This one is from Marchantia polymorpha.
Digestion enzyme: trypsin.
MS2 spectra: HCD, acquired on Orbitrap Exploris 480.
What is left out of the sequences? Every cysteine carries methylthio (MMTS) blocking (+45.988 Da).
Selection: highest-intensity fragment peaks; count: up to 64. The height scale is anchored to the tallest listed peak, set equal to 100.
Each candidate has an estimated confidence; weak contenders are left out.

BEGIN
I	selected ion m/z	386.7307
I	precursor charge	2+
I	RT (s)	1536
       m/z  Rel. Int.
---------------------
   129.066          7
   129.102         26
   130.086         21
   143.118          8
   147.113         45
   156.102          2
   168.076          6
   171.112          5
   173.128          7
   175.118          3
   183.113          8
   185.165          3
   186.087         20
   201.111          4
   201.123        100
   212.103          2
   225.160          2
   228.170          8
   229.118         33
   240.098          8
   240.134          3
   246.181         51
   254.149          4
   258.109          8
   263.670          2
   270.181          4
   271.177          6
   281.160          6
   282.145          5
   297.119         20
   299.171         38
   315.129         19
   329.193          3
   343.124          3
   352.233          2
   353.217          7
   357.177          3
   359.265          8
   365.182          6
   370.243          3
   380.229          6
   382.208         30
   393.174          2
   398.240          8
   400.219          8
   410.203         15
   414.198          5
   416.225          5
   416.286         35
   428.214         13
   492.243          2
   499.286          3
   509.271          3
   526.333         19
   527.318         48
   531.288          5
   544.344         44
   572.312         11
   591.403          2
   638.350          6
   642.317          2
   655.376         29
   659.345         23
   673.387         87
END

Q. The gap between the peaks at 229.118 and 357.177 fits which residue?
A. The interval measures 128.059 and matches glutamine (Q), residue mass 128.059.

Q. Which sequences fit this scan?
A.
1. VEQGIVK, 99%

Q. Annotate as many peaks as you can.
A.
  129.102 y1-H2O
  130.086 y1-NH3
  143.118 internal GI-CO
  147.113 y1
  171.112 internal GI
  186.087 internal QG
  201.123 a2
  228.170 y2-H2O
  229.118 b2
  240.098 internal EQ-H2O
  246.181 y2
  258.109 internal EQ
  270.181 internal GIV
  297.119 internal EQG-H2O
  299.171 internal QGI
  315.129 internal EQG
  357.177 b3
  359.265 y3
  398.240 internal QGIV
  414.198 b4
  416.286 y4
  428.214 internal EQGI
  509.271 b5-H2O
  527.318 y5-NH3
  544.344 y5
  655.376 y6-H2O
  673.387 y6

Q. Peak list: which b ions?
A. b2, b3 and b4.